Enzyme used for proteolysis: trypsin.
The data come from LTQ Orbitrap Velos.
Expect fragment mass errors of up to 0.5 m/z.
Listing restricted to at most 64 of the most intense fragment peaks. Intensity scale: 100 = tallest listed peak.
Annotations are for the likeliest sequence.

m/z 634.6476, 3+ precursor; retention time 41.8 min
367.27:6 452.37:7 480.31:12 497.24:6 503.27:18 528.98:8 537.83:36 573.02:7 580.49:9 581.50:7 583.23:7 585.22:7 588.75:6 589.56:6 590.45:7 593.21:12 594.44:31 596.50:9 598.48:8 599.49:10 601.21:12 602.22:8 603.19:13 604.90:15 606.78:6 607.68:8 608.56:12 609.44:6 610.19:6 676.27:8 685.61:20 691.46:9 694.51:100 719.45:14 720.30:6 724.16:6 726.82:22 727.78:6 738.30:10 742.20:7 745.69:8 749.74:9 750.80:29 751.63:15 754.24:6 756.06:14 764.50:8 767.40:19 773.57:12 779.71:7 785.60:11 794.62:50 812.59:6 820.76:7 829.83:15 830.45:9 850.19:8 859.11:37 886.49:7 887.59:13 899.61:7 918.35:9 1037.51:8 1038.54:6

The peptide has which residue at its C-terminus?
Arginine [R].

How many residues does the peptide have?
It contains 17 residues.

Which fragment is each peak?
503.27 y4, 719.45 y6, 918.35 y8, 537.83 y9++, 594.44 y10++, 694.51 y12++, 750.80 y13++, 794.62 y14++, 859.11 y15++, 887.59 y16++, 830.45 y7-NH3, 785.60 y14-H2O++, 497.24 b5-H2O, 1037.51 b10-H2O, 691.46 b13-H2O++, 756.06 b14-H2O++, 720.30 y6 M+1

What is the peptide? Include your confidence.
QGESLEALRAQSEEQAR
Confidence in the match: very strong
Also possible: none

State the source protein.
Cytoskeleton associated protein 4 (CKAP4, F1ME65), residues 420 to 436.

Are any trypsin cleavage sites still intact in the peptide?
1: after R9.